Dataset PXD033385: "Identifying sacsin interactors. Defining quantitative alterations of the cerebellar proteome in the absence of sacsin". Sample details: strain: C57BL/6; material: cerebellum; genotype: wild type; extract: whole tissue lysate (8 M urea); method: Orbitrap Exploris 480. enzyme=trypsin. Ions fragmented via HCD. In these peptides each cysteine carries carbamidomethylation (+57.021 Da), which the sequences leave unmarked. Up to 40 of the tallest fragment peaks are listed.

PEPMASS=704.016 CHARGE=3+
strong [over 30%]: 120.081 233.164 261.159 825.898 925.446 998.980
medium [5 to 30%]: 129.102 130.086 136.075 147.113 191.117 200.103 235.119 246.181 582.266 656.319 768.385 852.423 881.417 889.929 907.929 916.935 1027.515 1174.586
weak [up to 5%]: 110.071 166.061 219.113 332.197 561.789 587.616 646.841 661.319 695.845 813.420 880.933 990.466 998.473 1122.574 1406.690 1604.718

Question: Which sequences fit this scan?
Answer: IFAQDENGINRPVCSYVK (confidence 99%)

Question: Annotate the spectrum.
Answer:
Imm-F 120.081
y1-H2O+ 129.102
y1-NH3+ 130.086
Imm-Y 136.075
y1+ 147.113
internal FA-CO 191.117
internal AQ 200.103
internal FA 219.113
a2+ 233.164
y2+ 246.181
b2+ 261.159
b3+ 332.197
y9++ 561.789
y11++ 646.841
y13++ 768.385
y14++ 825.898
y7+ 852.423
y15-NH3++ 881.417
y15++ 889.929
y16-NH3++ 916.935
y16++ 925.446
y17-NH3++ 990.466
y17++ 998.980
y9+ 1122.574

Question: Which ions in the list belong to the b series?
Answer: b2 and b3.

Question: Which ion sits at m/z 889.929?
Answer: Assignment for m/z 889.929: y15++, i.e. the last 15 residues (QDENGINRPVCSYVK), charge 2+.

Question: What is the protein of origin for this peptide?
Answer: Centrosomal protein of 76 kDa (CEP76, Q8TAP6, Homo sapiens), residues 308 to 325 (shared; other genes: 1).

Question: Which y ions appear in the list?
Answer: y1, y2, y7, y9, y11, y13, y14, y15, y16 and y17.